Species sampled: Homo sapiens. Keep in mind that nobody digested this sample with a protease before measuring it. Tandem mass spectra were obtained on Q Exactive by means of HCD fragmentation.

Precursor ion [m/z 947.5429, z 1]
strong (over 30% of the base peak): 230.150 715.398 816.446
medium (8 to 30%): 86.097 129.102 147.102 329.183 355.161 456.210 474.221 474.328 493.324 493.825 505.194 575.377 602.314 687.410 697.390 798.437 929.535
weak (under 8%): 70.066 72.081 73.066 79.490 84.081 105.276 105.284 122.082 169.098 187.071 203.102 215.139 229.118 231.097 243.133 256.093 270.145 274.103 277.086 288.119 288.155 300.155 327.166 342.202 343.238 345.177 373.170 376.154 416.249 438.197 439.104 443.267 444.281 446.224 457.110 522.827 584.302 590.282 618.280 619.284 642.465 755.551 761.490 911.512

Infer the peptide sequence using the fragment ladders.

The precursor at m/z 947.5429 with charge 1+ has a neutral mass of 946.536 Da.

b ions: N-terminus first, starting mass one proton (1.007):
b 187.071: +186.064 = possibly W, or A + D, or E + G (order not shown)
b 274.103: +87.032 = S
b 373.170: +99.067 = V
b 474.221: +101.051 = T
b 602.314: +128.093 = K
b 715.398: +113.084 = L/I
b 816.446: +101.048 = T
Difference between MH+ less water and the last b ion: 113.09 = L/I

Result: [186.064 Da]SVTKLTL, incomplete where a mass is shown. Mass does not tell L from I, so L stands for either.

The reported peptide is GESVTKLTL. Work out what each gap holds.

186.064: GE, 186.064 by calculation
The peptide's calculated mass is 946.534 Da.

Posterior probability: 99%
Fragment assignments: imm V 72.081, imm K-NH3 84.081, imm L/I 86.097, b2 187.071, y2-H2O 215.139, TK internal 230.150, SVT-H2O internal 270.145, b3 274.103, SVT internal 288.155, a4 345.177, b4-H2O 355.161, b4 373.170, SVTK internal 416.249, TKLT internal 444.281, a5 446.224, b5-H2O 456.210, b5 474.221, y4 474.328, y5 575.377, b6-H2O 584.302, b6 602.314, b7-H2O 697.390, b7 715.398, b8-H2O 798.437, b8 816.446, precursor-H2O 929.535